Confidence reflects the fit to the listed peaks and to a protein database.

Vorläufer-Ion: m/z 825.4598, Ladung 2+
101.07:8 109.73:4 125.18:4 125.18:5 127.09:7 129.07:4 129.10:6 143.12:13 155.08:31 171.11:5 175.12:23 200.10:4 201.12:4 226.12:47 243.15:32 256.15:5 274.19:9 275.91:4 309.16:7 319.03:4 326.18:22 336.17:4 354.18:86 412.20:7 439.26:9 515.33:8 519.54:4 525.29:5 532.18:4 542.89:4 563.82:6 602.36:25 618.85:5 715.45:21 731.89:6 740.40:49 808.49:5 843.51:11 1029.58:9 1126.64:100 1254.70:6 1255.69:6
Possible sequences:
1) AVPGAQPWQLSLQVR (99%)
Molecular formula: C75H120N22O20
Monoisotopic mass: 1648.9049 Da
Mass error: +0.1 ppm
Intensity explained: 79%
Bond coverage: 10 of 14
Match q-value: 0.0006
Species: Salmo salar
Observed mass: 1648.905 Da
Explained peaks: 1126.64 -> y9 | 354.18 -> internal PGAQ | 740.40 -> y13²⁺ | 226.12 -> internal QP | 155.08 -> internal PG | 602.36 -> y5 | 175.12 -> y1 | 715.45 -> y6 | 143.12 -> a2 | 843.51 -> y7 | 274.19 -> y2 | 1029.58 -> y8 | 101.07 -> immonium Q | 515.33 -> y4 | 412.20 -> internal QPW | 127.09 -> internal PG-CO | 1254.70 -> y10 | 563.82 -> y9²⁺ | 731.89 -> y13-NH3²⁺ | 618.85 -> y10-H2O²⁺ | 171.11 -> b2 | 525.29 -> internal PWQL | 200.10 -> internal AQ | 201.12 -> internal LS | 129.07 -> internal GA

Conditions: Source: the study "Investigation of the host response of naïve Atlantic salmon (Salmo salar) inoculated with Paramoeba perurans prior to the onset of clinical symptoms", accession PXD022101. Source species: Salmo salar. Conditions of this sample: material: blood serum. The sample was digested using trypsin. Spectra were recorded on Q Exactive using HCD fragmentation.